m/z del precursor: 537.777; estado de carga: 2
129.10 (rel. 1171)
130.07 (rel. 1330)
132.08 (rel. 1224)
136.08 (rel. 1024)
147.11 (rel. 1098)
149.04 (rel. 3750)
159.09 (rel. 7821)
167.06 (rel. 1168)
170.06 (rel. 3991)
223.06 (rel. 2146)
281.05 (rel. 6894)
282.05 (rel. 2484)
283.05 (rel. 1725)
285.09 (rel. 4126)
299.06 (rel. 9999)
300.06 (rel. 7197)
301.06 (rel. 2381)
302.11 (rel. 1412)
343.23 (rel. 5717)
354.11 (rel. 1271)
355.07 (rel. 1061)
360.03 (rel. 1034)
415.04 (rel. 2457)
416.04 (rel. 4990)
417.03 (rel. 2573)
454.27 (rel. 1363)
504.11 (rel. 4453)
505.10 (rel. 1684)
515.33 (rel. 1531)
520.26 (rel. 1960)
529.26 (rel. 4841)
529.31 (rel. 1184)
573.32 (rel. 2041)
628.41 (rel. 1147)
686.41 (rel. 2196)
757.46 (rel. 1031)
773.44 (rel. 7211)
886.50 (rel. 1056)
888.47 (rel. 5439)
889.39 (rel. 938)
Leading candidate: WDSLTEPVK (very strong, 99%)
Modified residues: none
Share of listed intensity explained: 34%
Bonds covered: 6 of 8
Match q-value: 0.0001
Protein match: CTP synthase (CHLRE_09g406050v5, A0A2K3DF88)
Protein positions: 294-302
Taxon: Chlamydomonas reinhardtii
Order taken from the database: T5-E6, P7-V8
What each peak is: imm(W) = 159.09; y7 = 773.44; y3 = 343.23; y8 = 888.47; precursor-NH3(2+) = 529.26; y6 = 686.41; y5 = 573.32; b2 = 302.11; y4-H2O = 454.27; y1-H2O = 129.10; y1 = 147.11

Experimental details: In terms of species, the sample is from Chlamydomonas reinhardtii. Recorded for this sample: material: soluble secretome of mating gametes; extract: SDS-PAGE gel slice, tryptic digest. The digest was prepared with trypsin. Instrument | Orbitrap Fusion.